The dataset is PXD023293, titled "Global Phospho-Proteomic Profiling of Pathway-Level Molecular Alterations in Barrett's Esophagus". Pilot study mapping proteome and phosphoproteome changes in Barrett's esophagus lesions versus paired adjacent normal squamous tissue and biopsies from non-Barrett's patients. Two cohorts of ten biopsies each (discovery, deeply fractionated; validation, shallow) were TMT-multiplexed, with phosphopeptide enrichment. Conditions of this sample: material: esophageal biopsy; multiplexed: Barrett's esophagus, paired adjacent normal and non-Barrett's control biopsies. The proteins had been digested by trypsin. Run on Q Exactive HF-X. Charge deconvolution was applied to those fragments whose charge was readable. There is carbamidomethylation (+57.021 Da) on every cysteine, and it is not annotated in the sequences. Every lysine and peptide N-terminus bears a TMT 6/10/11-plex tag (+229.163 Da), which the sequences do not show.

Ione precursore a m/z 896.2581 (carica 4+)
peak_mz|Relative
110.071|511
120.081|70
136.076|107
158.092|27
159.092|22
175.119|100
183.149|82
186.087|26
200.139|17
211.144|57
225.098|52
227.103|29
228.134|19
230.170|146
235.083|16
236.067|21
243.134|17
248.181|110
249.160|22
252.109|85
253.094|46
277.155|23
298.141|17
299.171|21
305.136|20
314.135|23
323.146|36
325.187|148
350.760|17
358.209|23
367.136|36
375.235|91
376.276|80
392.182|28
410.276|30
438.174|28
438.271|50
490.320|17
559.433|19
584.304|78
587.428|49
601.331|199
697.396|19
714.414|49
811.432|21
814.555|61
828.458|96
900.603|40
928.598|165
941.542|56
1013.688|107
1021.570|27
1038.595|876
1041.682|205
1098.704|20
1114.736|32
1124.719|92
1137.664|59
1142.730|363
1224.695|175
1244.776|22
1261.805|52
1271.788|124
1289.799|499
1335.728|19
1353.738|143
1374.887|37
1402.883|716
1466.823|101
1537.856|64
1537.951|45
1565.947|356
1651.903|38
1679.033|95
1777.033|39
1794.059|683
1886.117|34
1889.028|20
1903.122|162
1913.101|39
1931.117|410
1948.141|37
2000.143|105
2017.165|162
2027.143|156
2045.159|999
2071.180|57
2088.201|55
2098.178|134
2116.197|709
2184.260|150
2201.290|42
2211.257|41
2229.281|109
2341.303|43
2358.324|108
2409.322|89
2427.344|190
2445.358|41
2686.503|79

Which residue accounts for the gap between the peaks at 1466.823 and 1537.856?
The residue matching the gap of 71.033 is alanine (A), residue mass 71.037.

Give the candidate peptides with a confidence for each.
KLNNLTFLYLDHNALESVPLNLPESLR
ID confidence: 99%
Close rivals: none found

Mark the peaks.
110.07 -> Imm-H, 120.08 -> Imm-F, 136.08 -> Imm-Y, 158.09 -> y1-NH3, 175.12 -> y1, 183.15 -> int. PL-CO, 186.09 -> int. NA, 200.14 -> int. LN-CO, 211.14 -> int. PL, 225.10 -> int. DH-CO, 227.10 -> int. PE, 228.13 -> int. LN, 230.17 -> tag ion, 243.13 -> int. LE, 249.16 -> int. LY-CO, 252.11 -> int. HN, 253.09 -> int. DH, 277.16 -> int. LY, 299.17 -> int. NAL, 314.14 -> int. PES, 323.15 -> int. HNA, 325.19 -> int. PLN, 350.76 -> b2^2, 358.21 -> y3-NH3, 367.14 -> int. DHN, 375.24 -> y3, 392.18 -> int. YLD, 438.17 -> int. DHNA, 438.27 -> int. PLNL, 559.43 -> a1, 584.30 -> y5-NH3, 587.43 -> b1, 601.33 -> y5, 714.41 -> y6, 811.43 -> y7-NH3, 814.56 -> b3, 828.46 -> y7, 900.60 -> a4, 928.60 -> b4, 941.54 -> y8, 1013.69 -> a5, 1021.57 -> y9-NH3, 1038.60 -> y9, 1041.68 -> b5, 1114.74 -> a6, 1124.72 -> b6-H2O, 1137.66 -> y10, 1142.73 -> b6, 1224.70 -> y11, 1261.81 -> a7, 1271.79 -> b7-H2O, 1289.80 -> b7, 1335.73 -> y12-H2O, 1353.74 -> y12, 1374.89 -> a8, 1402.88 -> b8, 1466.82 -> y13, 1537.86 -> y14, 1537.95 -> a9, 1565.95 -> b9, 1651.90 -> y15, 1679.03 -> b10, 1777.03 -> b11-NH3, 1794.06 -> b11, 1903.12 -> a12, 1913.10 -> b12-H2O, 1931.12 -> b12, 2017.17 -> a13, 2027.14 -> b13-H2O, 2045.16 -> b13, 2088.20 -> a14, 2098.18 -> b14-H2O, 2116.20 -> b14, 2201.29 -> a15, 2211.26 -> b15-H2O, 2229.28 -> b15, 2341.30 -> b16-NH3, 2358.32 -> b16, 2427.34 -> b17-H2O, 2445.36 -> b17

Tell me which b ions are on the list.
b1, b2, b3, b4, b5, b6, b7, b8, b9, b10, b11, b12, b13, b14, b15, b16 and b17.